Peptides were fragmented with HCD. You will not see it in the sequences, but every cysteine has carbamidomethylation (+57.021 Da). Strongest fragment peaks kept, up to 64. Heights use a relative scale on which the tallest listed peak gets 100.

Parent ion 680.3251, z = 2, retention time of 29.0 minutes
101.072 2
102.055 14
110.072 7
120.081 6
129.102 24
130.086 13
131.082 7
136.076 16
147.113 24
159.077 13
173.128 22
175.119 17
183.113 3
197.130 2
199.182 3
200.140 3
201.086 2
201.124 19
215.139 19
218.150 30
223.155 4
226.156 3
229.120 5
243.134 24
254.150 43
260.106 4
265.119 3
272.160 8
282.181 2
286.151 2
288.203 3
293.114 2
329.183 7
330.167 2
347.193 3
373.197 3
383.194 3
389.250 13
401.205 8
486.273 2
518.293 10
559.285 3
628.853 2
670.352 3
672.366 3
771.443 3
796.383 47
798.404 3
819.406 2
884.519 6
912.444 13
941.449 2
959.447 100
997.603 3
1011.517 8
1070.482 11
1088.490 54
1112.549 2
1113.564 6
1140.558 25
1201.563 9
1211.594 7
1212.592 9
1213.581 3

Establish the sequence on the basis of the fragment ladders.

The neutral mass calculated from the precursor m/z 680.3251 and charge 2+ is 1358.636 Da.

y-ion series, C-terminus onward, starting at 19.018 (water plus a proton):
y1 175.119: +156.101 = R
y2 288.203: +113.084 = L/I
y3 389.250: +101.047 = T
y4 518.293: +129.043 = E
y6 796.383: +278.090 = perhaps D + Y, or F + M, or M + M(+15.99) (order unknown)
y7 959.447: +163.064 = Y
y8 1088.490: +129.043 = E
y9 1201.563: +113.073 = L/I
Last y ion to MH+: 158.08 = perhaps A + S, or G + T (order unknown)

b ions in order from the N-terminus, measured from a proton (1.007):
b2 159.077: +158.070 = perhaps A + S, or G + T (order unknown)
b3 272.160: +113.083 = L/I
b4 401.205: +129.045 = E

So far the sequence reads {158.070}LEY{278.090}ETLR, with masses in place of the unread parts. I and L are not distinguished.

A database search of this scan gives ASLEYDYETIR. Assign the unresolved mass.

158.070 Da is AS, whose residues add up to 158.069.
278.090 Da is DY, whose residues add up to 278.090.
Total: 1358.635 Da calculated, 1358.636 Da from the precursor.

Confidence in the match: very strong
Ions assigned: y7 959.447, y8 1088.490, y6 796.383, b3-H2O 254.150, LE internal 243.134, SL-CO internal 173.128, TI internal 215.139, SL internal 201.124, y1 175.119, immonium Y 136.076, immonium E 102.055, b2 159.077, y3 389.250, y8-H2O 1070.482, y4 518.293, y9 1201.563, b3 272.160, b4 401.205, a2 131.082, SL-H2O internal 183.113, b4-H2O 383.194, y2 288.203, EY-CO internal 265.119, SLE internal 330.167, EY internal 293.114, TI-H2O internal 197.130